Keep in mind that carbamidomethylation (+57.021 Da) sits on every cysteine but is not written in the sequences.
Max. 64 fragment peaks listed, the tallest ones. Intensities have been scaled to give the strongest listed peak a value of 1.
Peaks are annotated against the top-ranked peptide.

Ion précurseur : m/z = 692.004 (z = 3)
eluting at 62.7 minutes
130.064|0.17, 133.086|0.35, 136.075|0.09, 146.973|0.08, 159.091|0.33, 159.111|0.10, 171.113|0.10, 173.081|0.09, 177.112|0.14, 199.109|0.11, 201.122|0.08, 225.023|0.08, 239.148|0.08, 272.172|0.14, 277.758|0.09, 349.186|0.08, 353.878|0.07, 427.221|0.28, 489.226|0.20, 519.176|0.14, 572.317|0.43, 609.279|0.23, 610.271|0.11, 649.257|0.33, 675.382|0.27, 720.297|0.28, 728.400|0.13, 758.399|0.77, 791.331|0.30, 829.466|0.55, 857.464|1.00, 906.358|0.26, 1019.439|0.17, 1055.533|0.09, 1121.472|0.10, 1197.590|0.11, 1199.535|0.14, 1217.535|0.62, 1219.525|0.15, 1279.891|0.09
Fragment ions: 159.091 (imm(W)); 171.113 (int PT-CO); 199.109 (int PT); 272.172 (y2); 427.221 (int PTLD); 489.226 (y4); 572.317 (b6); 609.279 (y11++); 649.257 (y5); 720.297 (y6); 758.399 (b7); 791.331 (y7); 829.466 (a8); 857.464 (b8); 906.358 (y8); 1019.439 (y9); 1199.535 (y11-H2O); 1217.535 (y11)
Call: RGSSALWVPTLDAACGCPR
Estimated probability: 99%
Modified residues: only the fixed ones; Elemental formula: C87H140N28O27S2; Cleavages seen: 10 of 18; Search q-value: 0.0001; Protein match: Netrin-3 (Ntn3, Q9R1A3); Location: 500-518; Order not shown by the fragments: R1-L6, P9-T10, G16-C17, P18-R19

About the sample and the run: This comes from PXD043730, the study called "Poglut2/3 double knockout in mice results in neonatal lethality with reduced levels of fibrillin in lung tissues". The biological material was derived from Mus musculus. The proteins had been digested by trypsin. The instrument was Q Exactive, and the fragmentation method was HCD.